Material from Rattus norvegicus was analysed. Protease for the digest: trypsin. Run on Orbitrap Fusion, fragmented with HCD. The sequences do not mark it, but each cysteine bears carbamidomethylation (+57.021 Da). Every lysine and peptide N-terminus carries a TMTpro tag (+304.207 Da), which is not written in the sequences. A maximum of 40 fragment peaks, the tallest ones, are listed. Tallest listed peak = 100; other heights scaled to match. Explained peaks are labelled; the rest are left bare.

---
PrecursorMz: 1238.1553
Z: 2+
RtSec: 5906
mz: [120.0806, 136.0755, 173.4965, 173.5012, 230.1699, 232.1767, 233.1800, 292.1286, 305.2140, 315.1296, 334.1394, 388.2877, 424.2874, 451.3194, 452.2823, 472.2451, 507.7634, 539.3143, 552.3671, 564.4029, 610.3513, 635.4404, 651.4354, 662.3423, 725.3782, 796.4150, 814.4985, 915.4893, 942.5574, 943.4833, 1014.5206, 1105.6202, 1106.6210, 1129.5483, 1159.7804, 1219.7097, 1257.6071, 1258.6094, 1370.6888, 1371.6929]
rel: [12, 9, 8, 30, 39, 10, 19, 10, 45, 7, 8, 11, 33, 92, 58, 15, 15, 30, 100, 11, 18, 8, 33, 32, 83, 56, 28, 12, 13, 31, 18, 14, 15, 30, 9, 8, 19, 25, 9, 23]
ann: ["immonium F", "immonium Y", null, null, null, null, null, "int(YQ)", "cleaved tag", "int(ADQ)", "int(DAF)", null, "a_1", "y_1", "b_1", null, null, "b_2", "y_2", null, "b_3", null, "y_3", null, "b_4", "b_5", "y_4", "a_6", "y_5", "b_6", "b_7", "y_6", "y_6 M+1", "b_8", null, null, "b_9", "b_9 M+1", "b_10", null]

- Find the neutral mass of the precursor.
  2474.296 Da, obtained as 2 × (m/z − 1.00728).

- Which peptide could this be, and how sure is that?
  FSADAFADQLYQYVTK (99%)

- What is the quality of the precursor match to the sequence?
  With a calculated m/z of 1238.1562, the error comes to -0.7 ppm.

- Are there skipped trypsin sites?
  None were missed.

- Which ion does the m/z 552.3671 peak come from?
  At m/z 552.3671 the ion is y_2, which denotes the last 2 residues (TK), charge 1+.